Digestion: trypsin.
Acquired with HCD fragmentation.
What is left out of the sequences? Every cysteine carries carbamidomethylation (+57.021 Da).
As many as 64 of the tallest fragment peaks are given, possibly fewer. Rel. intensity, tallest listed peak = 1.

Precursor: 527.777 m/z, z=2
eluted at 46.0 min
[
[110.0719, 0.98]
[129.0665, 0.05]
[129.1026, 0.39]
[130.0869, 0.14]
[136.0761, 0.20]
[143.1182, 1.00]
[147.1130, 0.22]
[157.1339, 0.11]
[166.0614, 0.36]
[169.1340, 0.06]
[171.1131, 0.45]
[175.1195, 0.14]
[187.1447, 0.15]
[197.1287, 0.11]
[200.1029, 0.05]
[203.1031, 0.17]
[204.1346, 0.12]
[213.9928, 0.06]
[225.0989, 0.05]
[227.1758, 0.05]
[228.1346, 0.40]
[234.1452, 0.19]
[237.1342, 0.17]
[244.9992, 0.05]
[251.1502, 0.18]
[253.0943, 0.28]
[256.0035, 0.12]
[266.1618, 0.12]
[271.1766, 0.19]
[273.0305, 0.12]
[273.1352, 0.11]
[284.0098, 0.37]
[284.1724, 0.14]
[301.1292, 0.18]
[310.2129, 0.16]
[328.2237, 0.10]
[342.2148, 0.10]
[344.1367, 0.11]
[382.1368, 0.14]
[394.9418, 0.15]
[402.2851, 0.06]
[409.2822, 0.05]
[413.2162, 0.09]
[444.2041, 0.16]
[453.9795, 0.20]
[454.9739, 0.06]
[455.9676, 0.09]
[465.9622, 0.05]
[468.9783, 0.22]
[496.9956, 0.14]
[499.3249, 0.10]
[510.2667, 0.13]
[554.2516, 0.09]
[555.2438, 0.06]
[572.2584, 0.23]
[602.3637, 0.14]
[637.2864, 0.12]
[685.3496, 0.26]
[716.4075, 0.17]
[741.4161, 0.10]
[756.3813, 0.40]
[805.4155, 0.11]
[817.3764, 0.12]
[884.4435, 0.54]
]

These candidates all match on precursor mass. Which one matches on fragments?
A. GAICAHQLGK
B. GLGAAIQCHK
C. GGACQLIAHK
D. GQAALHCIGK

B

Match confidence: confident
Fragment assignments:
| m/z | ion |
|---|---|
| 110.0719 | imm(H) |
| 129.0665 | int GA |
| 129.1026 | y1-H2O |
| 130.0869 | y1-NH3 |
| 143.1182 | a2 |
| 147.1130 | y1 |
| 171.1131 | b2 |
| 200.1029 | int GAA |
| 228.1346 | b3 |
| 266.1618 | y2-H2O |
| 284.1724 | y2 |
| 444.2041 | y3 |
| 554.2516 | y4-H2O |
| 572.2584 | y4 |
| 685.3496 | y5 |
| 756.3813 | y6 |
| 884.4435 | y8 |